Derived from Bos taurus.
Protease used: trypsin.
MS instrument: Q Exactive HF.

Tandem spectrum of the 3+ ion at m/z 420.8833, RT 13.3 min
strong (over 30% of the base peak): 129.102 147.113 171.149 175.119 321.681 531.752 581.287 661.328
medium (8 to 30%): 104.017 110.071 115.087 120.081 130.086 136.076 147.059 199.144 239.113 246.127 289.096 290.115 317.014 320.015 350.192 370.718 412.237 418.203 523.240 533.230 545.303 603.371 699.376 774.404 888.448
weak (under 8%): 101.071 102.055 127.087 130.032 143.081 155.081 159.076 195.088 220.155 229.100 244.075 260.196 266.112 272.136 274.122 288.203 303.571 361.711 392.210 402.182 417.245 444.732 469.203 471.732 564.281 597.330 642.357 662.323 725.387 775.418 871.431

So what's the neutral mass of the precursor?
Evaluating 3 × (m/z − 1.00728) gives 1259.628 Da.

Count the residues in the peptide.
Number of residues: 10.

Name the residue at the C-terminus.
Residue: arginine (R).

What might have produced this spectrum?
VVC(pam)NIKDNER
Confidence: 0.99

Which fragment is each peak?
immonium E at 102.055; a2+ at 171.149; y1+ at 175.119; b2+ at 199.144; int(VC(pam)-CO) at 246.127; int(VC(pam)) at 274.122; int(C(pam)N) at 289.096; int(C(pam)NI) at 402.182; y3+ at 418.203; y7++ at 444.732; y8-NH3++ at 523.240; y8++ at 531.752; y4+ at 533.230; y9++ at 581.287; y5+ at 661.328; y6+ at 774.404; y7-NH3+ at 871.431; y7+ at 888.448
Further peaks fit a co-eluting peptide: AAGPQEIR (2+, m/z 421.23): b2+ at 143.081; y2+ at 288.203; y3+ at 417.245; y4+ at 545.303; y5+ at 642.357; y6+ at 699.376